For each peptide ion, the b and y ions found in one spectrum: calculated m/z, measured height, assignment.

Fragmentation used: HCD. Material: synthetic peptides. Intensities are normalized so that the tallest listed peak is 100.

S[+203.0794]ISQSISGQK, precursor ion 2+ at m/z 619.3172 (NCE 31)
147.113 3 y1
332.193 13 y3
417.719 4 y8(2+)
419.225 62 y4
532.309 18 y5
619.341 53 y6
747.400 15 y7
834.432 100 y8

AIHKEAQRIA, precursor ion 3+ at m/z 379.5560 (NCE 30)
185.128 4 b2
290.166 1 b5(2+)
322.187 3 b3
359.240 7 y3
408.240 17 y7(2+)
467.764 9 b8(2+)
476.770 100 y8(2+)
487.299 11 y4
533.312 5 y9(2+)
558.336 18 y5
687.378 43 y6
815.473 26 y7

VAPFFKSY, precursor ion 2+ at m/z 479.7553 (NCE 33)
171.113 22 b2
182.081 27 y1
268.166 1 b3
269.113 7 y2
394.703 100 y6(2+)
397.208 24 y3
430.221 3 y7(2+)
544.277 30 y4
691.345 36 y5
788.398 18 y6
859.435 2 y7

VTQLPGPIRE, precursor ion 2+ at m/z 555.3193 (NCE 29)
201.123 4 b2
304.162 1 y2
329.182 18 b3
334.690 7 y6(2+)
391.232 1 y7(2+)
442.266 7 b4
514.298 1 y4
539.319 2 b5
571.320 4 y5
668.373 100 y6
781.457 13 y7
909.515 7 y8
1010.563 2 y9

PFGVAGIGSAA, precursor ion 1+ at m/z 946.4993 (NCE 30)
161.092 4 y2
245.128 36 b2
302.150 93 b3
305.146 10 y4
401.218 87 b4
418.230 5 y5
472.255 60 b5
475.251 10 y6
529.277 100 b6
546.288 29 y7
642.361 35 b7
699.382 14 b8
786.414 7 b9
857.452 10 b10

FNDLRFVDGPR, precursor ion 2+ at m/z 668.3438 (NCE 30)
175.119 7 y1
262.119 2 b2
329.193 100 y3
377.146 4 b3
444.220 2 y4
480.275 54 y8(2+)
537.788 2 y9(2+)
543.289 1 y5
646.331 3 b5
690.357 5 y6
892.468 2 b7
1007.495 73 b8
1064.516 3 b9

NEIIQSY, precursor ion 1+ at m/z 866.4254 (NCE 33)
182.081 11 y1
244.093 90 b2
269.113 4 y2
357.177 100 b3
397.172 6 y3
470.261 11 b4
510.256 2 y4
598.320 2 b5
685.352 2 b6

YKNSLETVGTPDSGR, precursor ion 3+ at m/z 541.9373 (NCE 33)
136.074 22 imm Y
175.119 5 y1
232.140 1 y2
266.130 61 y5(2+)
292.166 10 b2
316.654 6 y6(2+)
319.172 47 y3
368.187 2 b6(2+)
406.208 3 b3
418.711 6 b7(2+)
434.199 19 y4
493.241 3 b4
496.756 1 b9(2+)
531.252 100 y5
606.325 7 b5
632.300 15 y6
689.321 91 y7
735.367 9 b6
788.390 10 y8
836.415 18 b7
889.437 5 y9
935.483 4 b8
992.505 5 b9

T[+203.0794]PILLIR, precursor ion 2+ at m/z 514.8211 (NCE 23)
175.119 13 y1
288.203 6 y2
314.231 13 y5(2+)
362.758 100 y6(2+)
401.287 31 y3
514.371 65 y4
627.455 43 y5
724.508 16 y6

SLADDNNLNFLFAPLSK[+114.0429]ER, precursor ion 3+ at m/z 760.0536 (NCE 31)
175.119 4 y1
201.123 26 b2
272.160 5 b3
304.162 2 y2
387.187 2 b4
422.238 39 y6(2+)
457.756 9 y7(2+)
531.291 2 y8(2+)
546.299 6 y3
633.331 15 y4
730.300 3 b7
746.416 9 y5
843.468 100 y6
914.505 39 y7
957.427 7 b9
1004.000 2 y16(2+)
1039.519 3 y17(2+)
1061.574 43 y8
1104.496 15 b10
1174.658 11 y9
1217.580 4 b11
1321.726 5 y10
1435.769 4 y11
1548.853 1 y12